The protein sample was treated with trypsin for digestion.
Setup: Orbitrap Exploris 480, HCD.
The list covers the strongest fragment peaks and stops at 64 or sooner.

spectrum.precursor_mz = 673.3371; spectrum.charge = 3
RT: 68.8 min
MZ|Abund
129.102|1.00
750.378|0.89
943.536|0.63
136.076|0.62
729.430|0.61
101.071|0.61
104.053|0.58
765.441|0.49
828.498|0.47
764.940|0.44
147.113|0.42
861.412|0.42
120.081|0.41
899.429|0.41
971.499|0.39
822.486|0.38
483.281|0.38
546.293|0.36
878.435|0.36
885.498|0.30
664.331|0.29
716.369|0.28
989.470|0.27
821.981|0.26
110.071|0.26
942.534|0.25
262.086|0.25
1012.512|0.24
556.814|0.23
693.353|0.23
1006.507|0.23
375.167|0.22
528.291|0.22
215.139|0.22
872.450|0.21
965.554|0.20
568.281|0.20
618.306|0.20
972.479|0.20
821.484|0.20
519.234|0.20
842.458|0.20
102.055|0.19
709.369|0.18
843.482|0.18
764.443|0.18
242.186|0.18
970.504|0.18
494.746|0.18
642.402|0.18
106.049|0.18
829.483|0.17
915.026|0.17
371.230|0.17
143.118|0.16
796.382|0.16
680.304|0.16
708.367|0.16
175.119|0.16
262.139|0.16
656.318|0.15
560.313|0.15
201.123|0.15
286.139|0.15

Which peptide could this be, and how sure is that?
IKEPNMEGLQQGFGNLDK
Assignment confidence: 99%

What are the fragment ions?
101.071: Q immonium
102.055: E immonium
104.053: M immonium
120.081: F immonium
129.102: y1-H2O
147.113: y1
242.186: b2
262.139: y2
371.230: b3
494.746: y9-H2O++
546.293: y5
693.353: y6
750.378: y7
861.412: y8-NH3
878.435: y8
899.429: b8
989.470: y9-NH3
1012.512: b9

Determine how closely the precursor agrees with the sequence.
Referenced to the computed m/z of 673.3386, the error is -2.2 ppm.

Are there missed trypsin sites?
1 skipped, after K2.

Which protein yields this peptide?
Formate--tetrahydrofolate ligase (fhs, A0A6N2U0T6, Bacteroides intestinalis), residues 344 to 361.

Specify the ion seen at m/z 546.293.
m/z 546.293, ion y5, the last 5 residues (GNLDK), charge 1+.